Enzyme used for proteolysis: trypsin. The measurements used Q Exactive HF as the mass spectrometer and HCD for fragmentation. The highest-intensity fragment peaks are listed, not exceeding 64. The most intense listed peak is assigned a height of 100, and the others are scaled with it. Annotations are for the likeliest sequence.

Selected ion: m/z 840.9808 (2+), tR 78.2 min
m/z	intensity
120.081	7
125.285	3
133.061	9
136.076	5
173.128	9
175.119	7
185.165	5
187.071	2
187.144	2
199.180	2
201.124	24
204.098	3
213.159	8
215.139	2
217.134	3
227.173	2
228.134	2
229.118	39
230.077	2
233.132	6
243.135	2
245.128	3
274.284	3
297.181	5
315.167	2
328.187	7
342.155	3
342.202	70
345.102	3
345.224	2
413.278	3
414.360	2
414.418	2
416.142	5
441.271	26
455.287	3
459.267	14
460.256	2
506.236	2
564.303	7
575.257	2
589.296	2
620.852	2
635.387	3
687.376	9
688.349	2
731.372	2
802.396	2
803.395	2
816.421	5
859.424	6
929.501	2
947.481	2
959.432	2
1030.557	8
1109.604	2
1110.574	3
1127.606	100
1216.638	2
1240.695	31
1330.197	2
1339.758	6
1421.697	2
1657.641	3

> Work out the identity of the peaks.
175.119 is y1 +R, 345.224 is y3 +GL, 459.267 is y4 +N, 687.376 is y6 +LD, 816.421 is y7 +E, 929.501 is y8 +L, 1030.557 is y9 +T, 1127.606 is y10 +P, 564.303 is y10^2+, 1240.695 is y11 +L, 620.852 is y11^2+, 1339.758 is y12 +V, 229.118 is b2 +DL, 342.202 is b3 +L, 441.271 is b4 +V, 1109.604 is y10-18, 1110.574 is y10-17, 201.124 is a2, 413.278 is a4, 185.165 is int LV-28, 187.144 is int TL-28, 213.159 is int LV, 215.139 is int TL, 230.077 is int DN, 243.135 is int LE

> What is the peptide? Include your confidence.
DLLVLPTLELDNGLR
Estimated confidence: 99%

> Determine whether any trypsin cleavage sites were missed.
No site was missed.

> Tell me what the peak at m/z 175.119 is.
Assignment for m/z 175.119: y1, i.e. the last residue (R), charge 1+.